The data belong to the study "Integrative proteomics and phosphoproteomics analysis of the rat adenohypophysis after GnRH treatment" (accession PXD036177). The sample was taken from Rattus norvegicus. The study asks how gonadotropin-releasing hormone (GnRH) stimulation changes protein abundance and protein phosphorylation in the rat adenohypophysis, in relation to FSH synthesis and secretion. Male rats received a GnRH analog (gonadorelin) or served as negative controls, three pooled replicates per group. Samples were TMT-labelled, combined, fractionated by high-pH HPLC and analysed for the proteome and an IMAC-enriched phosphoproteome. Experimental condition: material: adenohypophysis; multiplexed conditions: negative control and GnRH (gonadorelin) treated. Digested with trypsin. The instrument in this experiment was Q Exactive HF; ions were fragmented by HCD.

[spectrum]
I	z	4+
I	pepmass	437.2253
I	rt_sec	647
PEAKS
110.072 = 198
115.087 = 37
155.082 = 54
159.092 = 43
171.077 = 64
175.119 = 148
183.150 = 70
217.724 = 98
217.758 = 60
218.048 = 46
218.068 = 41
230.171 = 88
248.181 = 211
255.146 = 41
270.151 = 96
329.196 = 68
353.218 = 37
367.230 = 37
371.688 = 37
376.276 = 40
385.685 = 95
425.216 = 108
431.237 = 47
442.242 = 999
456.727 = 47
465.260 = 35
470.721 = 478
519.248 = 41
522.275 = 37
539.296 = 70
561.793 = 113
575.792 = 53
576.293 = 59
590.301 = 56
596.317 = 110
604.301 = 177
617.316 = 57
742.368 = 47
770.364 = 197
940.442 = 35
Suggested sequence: [TMT6plex]-DGSSGHP[Oxidation]GPIGPP[Oxidation]GPR, medium, 75%; else other, very low, 25%
Peak labels:
mz,ion
110.072,immonium H
155.082,GP internal
171.077,P[Oxidation]G internal
175.119,y1
230.171,intact tag
255.146,y2-NH3
270.151,y5++
329.196,y3
385.685,b6++
425.216,y4-NH3
442.242,y4
470.721,b8++
519.248,b9++
522.275,y5-NH3
539.296,y5
575.792,b10++
576.293,b10++ M+1
596.317,y6
604.301,b11++
742.368,a6
770.364,b6
940.442,b8